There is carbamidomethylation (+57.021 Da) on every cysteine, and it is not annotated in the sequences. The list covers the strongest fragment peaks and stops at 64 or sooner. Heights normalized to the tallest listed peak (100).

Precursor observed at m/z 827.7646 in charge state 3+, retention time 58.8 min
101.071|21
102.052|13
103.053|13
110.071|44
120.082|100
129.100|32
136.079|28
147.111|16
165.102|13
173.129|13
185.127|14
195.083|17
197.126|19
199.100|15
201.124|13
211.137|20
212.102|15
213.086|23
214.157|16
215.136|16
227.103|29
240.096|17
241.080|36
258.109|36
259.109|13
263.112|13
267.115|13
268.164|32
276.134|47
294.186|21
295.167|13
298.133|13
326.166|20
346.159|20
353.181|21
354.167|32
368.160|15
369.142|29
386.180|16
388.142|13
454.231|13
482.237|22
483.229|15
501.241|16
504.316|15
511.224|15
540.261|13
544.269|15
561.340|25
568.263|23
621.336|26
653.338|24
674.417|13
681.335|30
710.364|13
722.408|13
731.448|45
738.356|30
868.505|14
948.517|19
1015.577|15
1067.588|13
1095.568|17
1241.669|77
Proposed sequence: [-17.0265]-QEIFQEQLAAVPEFHGLGPLFK (confidence 0.99)
Modified residues: cyclisation to pyroglutamate on the N-terminus; Calculated mass: 2480.2740 Da; Mass error: -0.8 ppm; Share of listed intensity explained: 44%; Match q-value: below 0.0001; Protein: Coatomer subunit gamma (COPG1, G1SQ22); Measured neutral mass: 2480.272 Da; Order not fixed by the main ion series: Q1-E2, Q5-V11, P12-E13, P19-L20
Assignments: 147.111: y1, 294.186: y2, 504.316: y4, 561.340: y5, 674.417: y6, 731.448: y7, 868.505: y8, 1015.577: y9, 1241.669: y11, 621.336: y11(2+), 241.080: b2, 354.167: b3, 501.241: b4, 483.229: b4-H2O, 213.086: a2, 326.166: a3, 268.164: int AVP, 681.335: int PEFHGL, 101.071: Q immonium, 110.071: H immonium, 120.082: F immonium

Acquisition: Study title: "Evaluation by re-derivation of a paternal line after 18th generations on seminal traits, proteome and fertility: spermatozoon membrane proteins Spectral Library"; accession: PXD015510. The sample is from Oryctolagus cuniculus cuniculus. The sample: strain: paternal line R; material: spermatozoa. Digested with trypsin. Acquired on TripleTOF 5600.